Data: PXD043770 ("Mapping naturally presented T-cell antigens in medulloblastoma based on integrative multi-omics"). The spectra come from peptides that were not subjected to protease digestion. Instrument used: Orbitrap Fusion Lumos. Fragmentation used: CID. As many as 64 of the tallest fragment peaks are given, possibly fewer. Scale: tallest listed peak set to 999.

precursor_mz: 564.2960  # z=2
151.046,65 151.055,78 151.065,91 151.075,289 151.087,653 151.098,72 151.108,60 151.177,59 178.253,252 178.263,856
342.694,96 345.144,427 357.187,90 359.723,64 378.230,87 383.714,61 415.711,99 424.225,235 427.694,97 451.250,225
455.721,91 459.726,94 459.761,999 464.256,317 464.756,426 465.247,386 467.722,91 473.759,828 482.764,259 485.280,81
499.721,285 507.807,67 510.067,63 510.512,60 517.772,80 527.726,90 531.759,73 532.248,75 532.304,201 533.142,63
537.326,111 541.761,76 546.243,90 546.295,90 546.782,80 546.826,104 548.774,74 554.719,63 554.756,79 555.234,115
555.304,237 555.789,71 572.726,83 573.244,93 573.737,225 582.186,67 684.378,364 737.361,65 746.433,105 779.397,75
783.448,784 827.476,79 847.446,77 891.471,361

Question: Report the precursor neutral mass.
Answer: Applying (m/z − 1.00728) × 2 yields 1126.577 Da.

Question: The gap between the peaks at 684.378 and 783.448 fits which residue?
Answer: The residue mass of valine (V) is 99.068, which matches the gap of 99.070.

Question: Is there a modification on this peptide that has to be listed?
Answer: No modification to report.

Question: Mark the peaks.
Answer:
ion	m/z
b(6)++	342.694
y(2)	345.144
b(3)	357.187
b(7)-NH3++	383.714
y(7)++	464.256
b(8)-H2O++	464.756
b(8)-NH3++	465.247
b(8)++	473.759
b(4)	485.280
p-NH3++	555.789
b(6)	684.378
b(7)	783.448

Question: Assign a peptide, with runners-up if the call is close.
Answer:
1. AERKAQVYY (99%)

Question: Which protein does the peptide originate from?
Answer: Endothelin-converting enzyme 1 (ECE1, P42892), residues 174 to 182.

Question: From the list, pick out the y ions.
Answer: y2 and y7.

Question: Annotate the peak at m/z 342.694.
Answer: m/z 342.694 is labelled b(6)++, which refers to the first 6 residues (AERKAQ), charge 2+.